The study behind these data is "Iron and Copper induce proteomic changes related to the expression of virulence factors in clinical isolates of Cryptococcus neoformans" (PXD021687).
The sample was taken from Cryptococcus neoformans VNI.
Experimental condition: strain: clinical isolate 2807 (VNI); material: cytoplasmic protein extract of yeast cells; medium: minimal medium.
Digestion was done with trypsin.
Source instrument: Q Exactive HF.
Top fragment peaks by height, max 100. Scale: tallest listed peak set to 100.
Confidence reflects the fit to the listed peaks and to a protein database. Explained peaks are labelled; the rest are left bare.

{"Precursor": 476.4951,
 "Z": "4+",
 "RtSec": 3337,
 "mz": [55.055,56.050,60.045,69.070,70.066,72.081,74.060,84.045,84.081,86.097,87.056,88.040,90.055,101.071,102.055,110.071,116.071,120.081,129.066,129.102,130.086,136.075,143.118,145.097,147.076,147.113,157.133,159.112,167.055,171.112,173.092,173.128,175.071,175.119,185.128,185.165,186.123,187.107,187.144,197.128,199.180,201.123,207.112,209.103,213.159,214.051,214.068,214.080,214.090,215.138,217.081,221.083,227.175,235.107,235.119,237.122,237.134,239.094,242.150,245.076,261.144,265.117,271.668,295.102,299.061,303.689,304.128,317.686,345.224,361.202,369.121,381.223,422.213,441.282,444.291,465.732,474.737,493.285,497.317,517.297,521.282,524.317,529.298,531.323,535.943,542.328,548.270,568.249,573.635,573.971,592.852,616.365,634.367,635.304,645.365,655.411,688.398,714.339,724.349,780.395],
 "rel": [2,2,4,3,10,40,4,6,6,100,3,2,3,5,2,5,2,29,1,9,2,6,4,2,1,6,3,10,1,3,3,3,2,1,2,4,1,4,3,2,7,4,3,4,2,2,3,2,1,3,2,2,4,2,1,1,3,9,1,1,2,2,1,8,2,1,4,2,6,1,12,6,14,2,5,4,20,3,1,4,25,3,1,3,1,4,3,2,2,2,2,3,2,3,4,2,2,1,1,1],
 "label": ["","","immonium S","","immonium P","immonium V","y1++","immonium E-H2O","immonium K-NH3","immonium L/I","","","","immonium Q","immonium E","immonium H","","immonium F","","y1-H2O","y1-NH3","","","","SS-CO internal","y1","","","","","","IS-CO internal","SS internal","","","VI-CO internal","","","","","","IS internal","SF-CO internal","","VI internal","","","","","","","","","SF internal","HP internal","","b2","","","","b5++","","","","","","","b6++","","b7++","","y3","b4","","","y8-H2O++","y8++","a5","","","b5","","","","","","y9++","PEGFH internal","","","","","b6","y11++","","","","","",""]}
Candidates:
  HVGQVISSFPEGFHPHK, 99%
Mods: none; Monoisotopic mass: 1901.9537 Da; Precursor error: -1.2 ppm; Share of listed intensity explained: 64%; Bonds covered: 9 of 16; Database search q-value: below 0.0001; Source protein: 2-oxoglutarate dehydrogenase, mitochondrial (CNAG_03674, J9VKN8); Residues: 615-631; Neutral mass: 1901.951 Da; Residues the ladder does not order: H1-V2, G3-Q4, P10-H14, P15-H16